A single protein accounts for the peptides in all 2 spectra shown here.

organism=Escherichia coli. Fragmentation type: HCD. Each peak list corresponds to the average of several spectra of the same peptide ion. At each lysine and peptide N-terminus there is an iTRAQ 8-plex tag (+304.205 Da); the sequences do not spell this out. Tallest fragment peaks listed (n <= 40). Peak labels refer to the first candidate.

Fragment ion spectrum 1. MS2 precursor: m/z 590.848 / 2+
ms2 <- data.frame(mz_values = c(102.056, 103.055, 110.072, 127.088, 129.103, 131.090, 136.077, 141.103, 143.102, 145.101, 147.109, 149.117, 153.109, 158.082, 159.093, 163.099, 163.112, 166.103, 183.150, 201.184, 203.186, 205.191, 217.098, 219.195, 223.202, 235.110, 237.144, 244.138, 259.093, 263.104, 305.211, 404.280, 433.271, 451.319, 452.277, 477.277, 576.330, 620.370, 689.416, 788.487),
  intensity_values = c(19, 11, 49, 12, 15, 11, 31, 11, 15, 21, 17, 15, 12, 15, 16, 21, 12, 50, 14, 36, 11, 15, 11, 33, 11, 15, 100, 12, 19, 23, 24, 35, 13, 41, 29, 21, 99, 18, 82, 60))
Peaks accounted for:
404.280 → b1 +V
576.330 → b3 +GD
689.416 → b4 +I
788.487 → b5 +V
263.104 → y2-NH3
305.211 → tag ion
Match: VGDIVIFN
Match probability: 98%
Also possible: -

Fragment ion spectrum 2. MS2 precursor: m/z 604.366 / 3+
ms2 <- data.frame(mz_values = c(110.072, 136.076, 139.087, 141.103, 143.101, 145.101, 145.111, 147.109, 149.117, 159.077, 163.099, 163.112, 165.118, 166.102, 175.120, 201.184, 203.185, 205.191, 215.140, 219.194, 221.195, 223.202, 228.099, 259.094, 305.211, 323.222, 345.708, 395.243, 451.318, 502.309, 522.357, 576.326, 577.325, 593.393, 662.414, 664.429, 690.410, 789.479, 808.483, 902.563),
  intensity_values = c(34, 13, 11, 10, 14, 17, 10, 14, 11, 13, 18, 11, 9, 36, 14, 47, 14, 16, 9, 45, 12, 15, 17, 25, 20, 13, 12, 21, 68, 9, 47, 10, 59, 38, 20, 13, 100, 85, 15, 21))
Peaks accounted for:
451.318 → y1 +K
522.357 → y2 +A
593.393 → y3 +A
664.429 → y4 +A
808.483 → y6 +GS
577.325 → b4
690.410 → b5 +I
789.479 → b6 +V
902.563 → b7 +L
662.414 → a5
159.077 → int(TG)
215.140 → int(LT)
305.211 → tag ion
Match: SAGGIVLTGSAAAK
Match probability: 99%
Also possible: -

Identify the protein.
Co-chaperonin GroES (groES, P0A6F9).

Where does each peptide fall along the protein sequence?
SAGGIVLTGSAAAK (21-34), VGDIVIFN (61-68).

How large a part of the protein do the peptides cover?
A total of 22 of 97 residues (23%).